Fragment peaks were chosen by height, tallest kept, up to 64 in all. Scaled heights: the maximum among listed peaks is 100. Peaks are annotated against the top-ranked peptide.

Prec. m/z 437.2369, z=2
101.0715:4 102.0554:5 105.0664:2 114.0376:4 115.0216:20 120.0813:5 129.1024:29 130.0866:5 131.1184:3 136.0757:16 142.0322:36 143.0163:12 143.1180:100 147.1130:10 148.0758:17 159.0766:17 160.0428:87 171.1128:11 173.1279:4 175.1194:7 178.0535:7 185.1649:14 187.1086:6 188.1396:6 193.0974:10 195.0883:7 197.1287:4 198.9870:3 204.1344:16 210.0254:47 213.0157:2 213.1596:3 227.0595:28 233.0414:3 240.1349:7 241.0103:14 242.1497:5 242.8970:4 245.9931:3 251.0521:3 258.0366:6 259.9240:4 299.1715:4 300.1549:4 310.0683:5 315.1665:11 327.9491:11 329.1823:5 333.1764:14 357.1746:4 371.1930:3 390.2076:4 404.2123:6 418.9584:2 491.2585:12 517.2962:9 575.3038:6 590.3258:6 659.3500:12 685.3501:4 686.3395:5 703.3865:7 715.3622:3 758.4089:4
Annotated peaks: {"y1": 147.1130, "y2": 333.1764, "y3": 404.2123, "y4": 517.2962, "b3": 357.1746, "y1-18": 129.1024, "y1-17": 130.0866, "y2-18": 315.1665, "a1": 101.0715, "a3": 329.1823}
Top hit: QDLLAE[+57.0215]K, probability 0.40
Precursor neutral mass: 872.459 Da

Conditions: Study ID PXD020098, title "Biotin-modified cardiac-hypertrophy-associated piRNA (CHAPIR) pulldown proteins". Biological source: Mus musculus. Sample conditions: material: cardiomyocytes; treatment: biotinylated CHAPIR piRNA pull-down; time: 48 h after transfection; extract: streptavidin bead pull-down, whole gel lane. Protease used: trypsin. Instrument: Q Exactive.